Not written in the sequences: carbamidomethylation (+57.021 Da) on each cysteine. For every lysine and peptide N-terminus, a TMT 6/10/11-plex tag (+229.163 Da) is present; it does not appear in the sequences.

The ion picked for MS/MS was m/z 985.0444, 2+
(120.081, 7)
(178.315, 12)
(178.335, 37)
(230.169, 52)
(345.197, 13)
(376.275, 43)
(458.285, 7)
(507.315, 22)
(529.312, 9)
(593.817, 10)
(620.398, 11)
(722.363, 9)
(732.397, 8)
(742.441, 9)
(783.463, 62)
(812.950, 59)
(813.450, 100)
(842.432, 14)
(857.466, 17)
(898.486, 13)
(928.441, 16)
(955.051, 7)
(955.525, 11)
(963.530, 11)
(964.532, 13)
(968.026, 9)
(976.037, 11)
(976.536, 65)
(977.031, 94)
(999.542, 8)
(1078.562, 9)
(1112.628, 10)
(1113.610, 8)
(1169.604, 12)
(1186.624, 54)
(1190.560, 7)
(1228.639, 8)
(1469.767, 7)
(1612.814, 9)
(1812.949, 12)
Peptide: DLAGRDLTDYLMK (0.99)
PTMs: only the fixed ones | Molecular formula: C81[13C]8H147N19[15N]2O26S | Cleavages seen: 10 of 12 | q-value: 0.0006 | Observed mass: 1968.074 Da | Cleavage: one end was not made by the enzyme
Fragment ions:
230.17,whole tag
345.20,b1
376.28,y1
458.29,b2
507.32,y2
593.82,b9++
620.40,y3
742.44,b5
783.46,y4
812.95,y12++
813.45,y12++ isotope
857.47,b6
898.49,y5
976.04,p-H2O++
976.54,p-NH3++
977.03,p-NH3++ isotope
999.54,y6
1112.63,y7
1169.60,b9-NH3
1186.62,b9

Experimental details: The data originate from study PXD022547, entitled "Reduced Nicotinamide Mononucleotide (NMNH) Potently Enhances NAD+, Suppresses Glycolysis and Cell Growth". Organism: Homo sapiens. Recorded for this sample: material: cultured cells. Protease for the digest: trypsin. Setup: Orbitrap Fusion Lumos, HCD.